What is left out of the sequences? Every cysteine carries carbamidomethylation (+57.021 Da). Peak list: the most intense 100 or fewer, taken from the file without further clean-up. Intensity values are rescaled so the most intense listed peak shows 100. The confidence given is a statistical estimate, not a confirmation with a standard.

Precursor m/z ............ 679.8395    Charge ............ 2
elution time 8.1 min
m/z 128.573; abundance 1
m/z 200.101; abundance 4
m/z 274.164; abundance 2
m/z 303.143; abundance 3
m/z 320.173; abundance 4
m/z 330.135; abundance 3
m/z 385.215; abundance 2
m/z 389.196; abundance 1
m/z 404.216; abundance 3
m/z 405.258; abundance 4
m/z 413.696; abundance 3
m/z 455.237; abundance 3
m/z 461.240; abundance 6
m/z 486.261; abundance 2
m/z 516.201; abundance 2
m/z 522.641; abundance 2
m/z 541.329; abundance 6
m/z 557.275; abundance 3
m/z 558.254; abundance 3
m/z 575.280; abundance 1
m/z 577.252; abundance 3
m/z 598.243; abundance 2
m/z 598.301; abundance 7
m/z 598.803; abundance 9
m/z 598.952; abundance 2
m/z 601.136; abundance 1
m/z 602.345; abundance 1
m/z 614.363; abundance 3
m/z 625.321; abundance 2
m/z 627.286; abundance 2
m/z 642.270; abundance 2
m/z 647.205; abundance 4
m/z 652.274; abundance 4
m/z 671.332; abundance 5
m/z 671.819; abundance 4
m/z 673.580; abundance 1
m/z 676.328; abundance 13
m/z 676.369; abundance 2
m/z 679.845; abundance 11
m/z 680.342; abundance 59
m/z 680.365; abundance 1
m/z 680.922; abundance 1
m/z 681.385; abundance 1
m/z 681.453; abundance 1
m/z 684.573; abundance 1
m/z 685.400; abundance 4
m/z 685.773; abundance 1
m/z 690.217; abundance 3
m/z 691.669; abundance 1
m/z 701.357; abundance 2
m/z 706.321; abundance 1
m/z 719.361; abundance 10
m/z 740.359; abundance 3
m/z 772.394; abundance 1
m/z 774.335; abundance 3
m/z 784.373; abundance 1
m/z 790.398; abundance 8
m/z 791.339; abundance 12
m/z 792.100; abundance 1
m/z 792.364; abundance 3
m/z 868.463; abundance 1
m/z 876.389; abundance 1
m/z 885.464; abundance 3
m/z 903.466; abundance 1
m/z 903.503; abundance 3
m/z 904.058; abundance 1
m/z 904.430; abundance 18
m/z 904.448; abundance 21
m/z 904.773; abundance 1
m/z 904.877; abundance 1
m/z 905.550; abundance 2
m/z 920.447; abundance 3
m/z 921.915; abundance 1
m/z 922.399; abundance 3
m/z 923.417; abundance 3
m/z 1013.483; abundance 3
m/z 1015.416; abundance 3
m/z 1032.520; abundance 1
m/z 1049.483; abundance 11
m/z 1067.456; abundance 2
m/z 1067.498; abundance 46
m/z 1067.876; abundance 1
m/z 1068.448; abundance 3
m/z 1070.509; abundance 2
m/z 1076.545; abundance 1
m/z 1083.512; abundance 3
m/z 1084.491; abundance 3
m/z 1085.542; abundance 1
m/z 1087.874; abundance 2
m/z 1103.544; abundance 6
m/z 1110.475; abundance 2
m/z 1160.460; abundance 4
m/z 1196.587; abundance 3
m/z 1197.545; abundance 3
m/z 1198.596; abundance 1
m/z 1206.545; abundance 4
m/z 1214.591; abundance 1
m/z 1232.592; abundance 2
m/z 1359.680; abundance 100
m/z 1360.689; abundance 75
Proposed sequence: YKYIDTNGQEK
Match confidence: 0.99
Other possibilities: none in contention
Modified residues: none; Molecular formula: C60H91N15O21; Share of listed intensity explained: 25%; Backbone bonds with an ion: 9 of 10; Observed mass: 1357.664 Da; Residues the ladder does not order: E10-K11
Annotated peaks: 404.22 = y3, 461.24 = y4, 575.28 = y5, 676.33 = y6, 791.34 = y7, 904.43 = y8, 1067.50 = y9, 598.30 = y10 2+, 455.24 = b3, 784.37 = b6, 1083.51 = b9, 557.28 = y5-H2O, 558.25 = y5-NH3, 774.34 = y7-NH3, 1049.48 = y9-H2O, 671.33 = p-NH3 2+, 598.80 = y10 2+ iso1

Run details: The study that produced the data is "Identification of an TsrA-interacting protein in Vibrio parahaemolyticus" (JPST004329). The study asks how the small protein TsrA represses the type III secretion system 2 regulator VtrB in Vibrio parahaemolyticus. His-tagged TsrA on Ni-NTA beads was incubated with bacterial lysate, and a co-purifying band of about 17 kDa was cut from an SDS-PAGE gel and identified by LC-MS/MS. The protein sample was treated with trypsin for digestion.